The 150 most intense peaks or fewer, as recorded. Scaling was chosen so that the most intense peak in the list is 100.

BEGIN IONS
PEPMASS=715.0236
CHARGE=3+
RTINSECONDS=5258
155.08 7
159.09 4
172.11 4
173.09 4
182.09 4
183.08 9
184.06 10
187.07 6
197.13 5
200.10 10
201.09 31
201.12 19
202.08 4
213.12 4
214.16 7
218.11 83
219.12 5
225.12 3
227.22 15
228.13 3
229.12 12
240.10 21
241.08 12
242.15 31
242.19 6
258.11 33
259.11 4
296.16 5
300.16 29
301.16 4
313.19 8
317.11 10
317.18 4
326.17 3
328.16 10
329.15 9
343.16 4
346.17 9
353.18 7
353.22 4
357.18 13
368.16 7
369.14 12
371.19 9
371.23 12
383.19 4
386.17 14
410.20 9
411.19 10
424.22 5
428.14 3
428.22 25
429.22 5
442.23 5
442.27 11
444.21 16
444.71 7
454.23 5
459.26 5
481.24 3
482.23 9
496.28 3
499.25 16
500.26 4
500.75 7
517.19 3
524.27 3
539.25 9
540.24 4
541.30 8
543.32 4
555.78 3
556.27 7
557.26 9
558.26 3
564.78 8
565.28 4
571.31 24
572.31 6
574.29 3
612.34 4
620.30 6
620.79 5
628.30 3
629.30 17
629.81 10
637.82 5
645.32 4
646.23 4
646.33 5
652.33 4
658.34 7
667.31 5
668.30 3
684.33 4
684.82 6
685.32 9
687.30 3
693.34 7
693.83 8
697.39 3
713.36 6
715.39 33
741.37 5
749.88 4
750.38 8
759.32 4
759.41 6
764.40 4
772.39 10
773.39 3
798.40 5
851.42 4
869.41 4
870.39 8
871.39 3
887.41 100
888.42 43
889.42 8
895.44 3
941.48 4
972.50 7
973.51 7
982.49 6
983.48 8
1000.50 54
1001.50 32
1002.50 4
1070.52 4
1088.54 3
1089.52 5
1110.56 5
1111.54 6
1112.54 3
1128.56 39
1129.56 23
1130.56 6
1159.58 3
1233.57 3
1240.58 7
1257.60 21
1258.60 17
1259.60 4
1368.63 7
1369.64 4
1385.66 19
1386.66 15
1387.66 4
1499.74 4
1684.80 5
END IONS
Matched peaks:
187.07 int. AD
200.10 y2-H2O
201.09 y2-NH3
201.12 int. DL-CO
202.08 int. SN
213.12 b4-NH3++
214.16 int. LQ-CO
218.11 y2
219.12 y2 iso1
229.12 int. DL
240.10 int. QE-H2O
242.15 int. LQ
242.19 b2
258.11 int. QE
259.11 int. QE iso1
300.16 int. IAD
301.16 int. IAD iso1
313.19 int. QIA
317.11 int. SND
328.16 y3-H2O
329.15 y3-NH3
343.16 int. NDL
346.17 y3
353.18 int. LQE-H2O
353.22 b3-H2O
357.18 int. DLQ
368.16 int. QEQ-H2O
371.19 int. LQE
371.23 b3
386.17 int. QEQ
428.22 int. QIAD
429.22 int. QIAD iso1
442.23 y4-NH3
442.27 b4
444.21 b8++
444.71 b8++ iso1
459.26 y4
499.25 int. LQEQ
500.26 int. LQEQ iso1
500.75 b9++
543.32 a5
555.78 b10-H2O++
556.27 y5-H2O
557.26 y5-NH3
558.26 y5-NH3 iso1
564.78 b10++
565.28 b10++ iso1
571.31 b5
572.31 b5 iso1
574.29 y5
620.30 b11-H2O++
620.79 b11-NH3++
628.30 y6-NH3
629.30 b11++
629.81 b11++ iso1
645.32 y6
658.34 b6
684.33 b12-H2O++
684.82 b12-NH3++
693.34 b12++
693.83 b12++ iso1
749.88 b13++
750.38 b13++ iso1
772.39 b7
773.39 b7 iso1
870.39 b8-NH3
871.39 b8-NH3 iso1
887.41 b8
888.42 b8 iso1
889.42 b8 iso2
972.50 a9
973.51 a9 iso1
982.49 b9-H2O
983.48 b9-NH3
1000.50 b9
1001.50 b9 iso1
1002.50 b9 iso2
1110.56 b10-H2O
1128.56 b10
1129.56 b10 iso1
1130.56 b10 iso2
1240.58 b11-NH3
1257.60 b11
1258.60 b11 iso1
1259.60 b11 iso2
1368.63 b12-NH3
1369.64 b12-NH3 iso1
1385.66 b12
1386.66 b12 iso1
1387.66 b12 iso2
1684.80 b15
Peptide candidates:
1. KLEAESNDLQEQIADLQAQ: 99%
Precursor mass error: +2.3 ppm; Share of listed intensity explained: 77%; Cleavages seen: 16 of 18; Neutral mass: 2142.049 Da; Residues the ladder does not order: K1-L2, A18-Q19

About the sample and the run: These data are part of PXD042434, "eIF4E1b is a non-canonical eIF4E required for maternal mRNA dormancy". Species of origin: Danio rerio. Digestion enzyme: trypsin. Fragmentation type: HCD.